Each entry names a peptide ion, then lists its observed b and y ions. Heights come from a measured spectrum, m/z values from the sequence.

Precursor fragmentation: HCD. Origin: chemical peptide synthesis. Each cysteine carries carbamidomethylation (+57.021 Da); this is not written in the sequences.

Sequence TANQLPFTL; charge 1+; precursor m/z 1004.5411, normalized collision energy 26
233.150 [4] "y2"; 287.135 [4] "b3"; 380.218 [2] "y3"; 415.194 [32] "b4";
477.271 [100] "y4"; 528.278 [67] "b5"; 590.355 [15] "y5"; 625.330 [3] "b6";
718.413 [2] "y6"; 772.399 [5] "b7"; 832.456 [1] "y7"; 873.446 [8] "b8"

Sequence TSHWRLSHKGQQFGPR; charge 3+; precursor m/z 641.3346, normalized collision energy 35
175.119 [11] "y1"; 189.087 [3] "b2"; 272.172 [6] "y2"; 326.146 [10] "b3";
329.193 [8] "y3"; 334.667 [3] "b5++"; 391.209 [1] "b6++"; 434.725 [3] "b7++";
459.251 [30] "y8++"; 476.262 [11] "y4"; 503.254 [4] "b8++"; 512.225 [1] "b4";
527.781 [9] "y9++"; 567.302 [31] "b9++"; 571.297 [3] "y10++"; 595.812 [8] "b10++";
604.320 [17] "y5"; 659.842 [3] "b11++"; 668.326 [8] "b5"; 705.889 [11] "y12++";
723.871 [2] "b12++"; 732.379 [13] "y6"; 781.410 [7] "b6"; 789.400 [100] "y7";
797.405 [2] "b13++"; 798.929 [47] "y13++"; 825.916 [2] "b14++"; 867.458 [22] "y14++";
868.442 [12] "b7"; 910.974 [4] "y15++"; 917.495 [21] "y8"; 1005.501 [16] "b8";
1054.554 [4] "y9"; 1141.586 [2] "y10"; 1254.670 [2] "y11"

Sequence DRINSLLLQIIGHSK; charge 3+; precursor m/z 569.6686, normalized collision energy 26
147.113 [5] "y1"; 234.145 [10] "y2"; 327.700 [8] "y6++"; 350.193 [14] "b6++";
371.204 [6] "y3"; 391.730 [14] "y7++"; 406.735 [27] "b7++"; 428.225 [34] "y4";
448.272 [24] "y8++"; 463.277 [27] "b8++"; 499.262 [3] "b4"; 504.814 [8] "y9++";
527.306 [15] "b9++"; 541.309 [63] "y5"; 583.848 [14] "b10++"; 586.294 [20] "b5";
654.393 [64] "y6"; 699.378 [57] "b6"; 737.430 [10] "b13++"; 780.946 [7] "b14++";
782.452 [60] "y7"; 812.462 [100] "b7"; 895.536 [31] "y8"; 925.547 [28] "b8";
1008.620 [9] "y9"; 1053.605 [24] "b9"; 1166.689 [5] "b10"

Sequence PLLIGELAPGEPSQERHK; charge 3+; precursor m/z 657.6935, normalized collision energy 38
147.113 [8] "y1"; 211.144 [100] "b2"; 284.172 [4] "y2"; 324.228 [43] "b3";
392.707 [1] "y6++"; 437.312 [6] "b4"; 440.273 [9] "y3"; 441.233 [16] "y7++";
494.334 [2] "b5"; 505.754 [1] "y8++"; 534.265 [4] "y9++"; 569.315 [5] "y4";
582.791 [28] "y10++"; 618.310 [5] "y11++"; 623.376 [11] "b6"; 674.852 [2] "y12++";
697.374 [6] "y5"; 736.460 [3] "b7"; 784.406 [12] "y6"; 807.497 [1] "b8";
881.459 [62] "y7"; 1010.501 [3] "y8"; 1067.523 [12] "y9"; 1164.576 [55] "y10";
1235.613 [10] "y11"; 1348.697 [2] "y12"; 1534.761 [2] "y14"

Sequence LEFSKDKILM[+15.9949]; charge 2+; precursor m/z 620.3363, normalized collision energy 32
166.053 [100] "y1"; 243.134 [21] "b2"; 279.137 [52] "y2"; 392.221 [3] "y3";
481.271 [11] "b8++"; 520.316 [8] "y4"; 537.813 [11] "b9++"; 605.329 [4] "b5";
635.343 [8] "y5"; 720.356 [39] "b6"; 848.451 [28] "b7"; 961.535 [33] "b8";
1074.619 [28] "b9"

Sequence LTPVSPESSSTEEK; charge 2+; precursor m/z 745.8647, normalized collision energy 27
215.139 [5] "b2"; 276.155 [1] "y2"; 411.260 [1] "b4"; 497.222 [2] "y9++";
498.292 [2] "b5"; 540.738 [6] "y10++"; 638.799 [100] "y12++"; 689.323 [4] "y13++";
767.342 [1] "y7"; 993.437 [19] "y9"; 1080.469 [20] "y10"; 1179.538 [2] "y11";
1276.590 [8] "y12"

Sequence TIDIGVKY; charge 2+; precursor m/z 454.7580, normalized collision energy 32
182.081 [8] "y1"; 215.139 [34] "b2"; 310.176 [100] "y2"; 330.166 [30] "b3";
409.245 [8] "y3"; 466.266 [33] "y4"; 500.271 [2] "b5"; 579.350 [24] "y5";
694.377 [83] "y6"; 807.461 [5] "y7"